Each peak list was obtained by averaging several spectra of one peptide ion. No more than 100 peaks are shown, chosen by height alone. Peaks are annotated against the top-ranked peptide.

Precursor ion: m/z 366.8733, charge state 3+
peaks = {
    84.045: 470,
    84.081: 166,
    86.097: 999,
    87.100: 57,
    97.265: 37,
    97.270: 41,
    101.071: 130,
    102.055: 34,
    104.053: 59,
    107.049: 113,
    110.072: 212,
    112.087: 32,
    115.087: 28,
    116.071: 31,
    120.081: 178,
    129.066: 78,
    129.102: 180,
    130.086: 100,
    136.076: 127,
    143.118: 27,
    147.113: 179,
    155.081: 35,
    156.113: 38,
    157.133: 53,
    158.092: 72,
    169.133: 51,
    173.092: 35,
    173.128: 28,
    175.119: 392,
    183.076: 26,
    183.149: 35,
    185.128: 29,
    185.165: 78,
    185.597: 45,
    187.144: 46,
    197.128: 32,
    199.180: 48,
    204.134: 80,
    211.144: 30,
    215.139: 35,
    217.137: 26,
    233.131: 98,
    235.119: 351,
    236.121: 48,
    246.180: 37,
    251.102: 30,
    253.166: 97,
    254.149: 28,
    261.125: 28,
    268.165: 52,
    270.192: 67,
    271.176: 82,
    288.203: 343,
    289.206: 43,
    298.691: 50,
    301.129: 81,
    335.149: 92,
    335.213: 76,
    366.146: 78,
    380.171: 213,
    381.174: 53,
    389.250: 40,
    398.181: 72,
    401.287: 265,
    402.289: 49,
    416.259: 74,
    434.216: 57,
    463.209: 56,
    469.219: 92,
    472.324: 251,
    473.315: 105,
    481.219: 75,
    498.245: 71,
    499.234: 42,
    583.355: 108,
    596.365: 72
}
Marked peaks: 86.097: imm. L/I | 84.045: imm. Q-NH3 | 175.119: y1 | 235.119: b2 | 288.203: y2 | 401.287: y3 | 472.324: y4 | 380.171: b3-H2O | 110.072: imm. H | 101.071: imm. Q | 136.076: imm. Y | 583.355: y5-NH3 | 233.131: int PY-CO | 271.176: y2-NH3 | 481.219: b4-H2O | 158.092: y1-NH3 | 398.181: b3 | 270.192: y2-H2O | 87.100: imm. L/I isotope | 381.174: b3-H2O isotope | 157.133: int AL-CO | 402.289: y3 isotope | 236.121: b2 isotope | 289.206: y2 isotope | 499.234: b4 | 112.087: imm. R-NH3 | 185.128: int AL | 261.125: int PY
ID: HPYTQALLR (50%); or HPYTQALIR (50%)

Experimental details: Species sampled: Escherichia coli. MS2 fragmentation method: HCD.